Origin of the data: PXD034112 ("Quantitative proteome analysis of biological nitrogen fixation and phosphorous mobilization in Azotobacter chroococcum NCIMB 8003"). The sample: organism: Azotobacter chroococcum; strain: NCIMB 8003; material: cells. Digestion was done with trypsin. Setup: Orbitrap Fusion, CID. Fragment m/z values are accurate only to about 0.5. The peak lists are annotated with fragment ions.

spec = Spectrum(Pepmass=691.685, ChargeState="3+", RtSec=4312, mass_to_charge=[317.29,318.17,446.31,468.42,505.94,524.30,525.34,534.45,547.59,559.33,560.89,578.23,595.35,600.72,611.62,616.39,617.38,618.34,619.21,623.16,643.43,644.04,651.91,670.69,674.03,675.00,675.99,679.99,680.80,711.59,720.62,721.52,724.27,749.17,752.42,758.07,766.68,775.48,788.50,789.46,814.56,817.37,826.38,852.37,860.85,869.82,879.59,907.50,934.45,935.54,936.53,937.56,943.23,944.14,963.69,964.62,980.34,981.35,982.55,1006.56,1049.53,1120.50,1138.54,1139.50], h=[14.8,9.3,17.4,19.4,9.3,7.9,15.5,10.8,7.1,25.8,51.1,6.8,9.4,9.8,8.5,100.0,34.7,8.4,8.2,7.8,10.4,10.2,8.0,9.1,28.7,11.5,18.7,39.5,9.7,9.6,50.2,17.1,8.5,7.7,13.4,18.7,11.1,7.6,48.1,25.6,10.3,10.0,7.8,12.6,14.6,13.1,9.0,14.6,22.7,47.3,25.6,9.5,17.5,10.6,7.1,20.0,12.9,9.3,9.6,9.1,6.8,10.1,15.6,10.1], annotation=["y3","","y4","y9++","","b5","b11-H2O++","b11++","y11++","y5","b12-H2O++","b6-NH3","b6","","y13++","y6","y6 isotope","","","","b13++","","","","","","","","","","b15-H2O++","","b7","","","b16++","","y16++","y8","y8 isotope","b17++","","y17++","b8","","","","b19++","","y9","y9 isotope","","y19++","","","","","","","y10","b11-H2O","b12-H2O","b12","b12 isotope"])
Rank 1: TSFSTAEQGASAFTAGLEGLK 0.99
Molecular formula: C90H141N23O33 | Calculated monoisotopic mass: 2072.0062 Da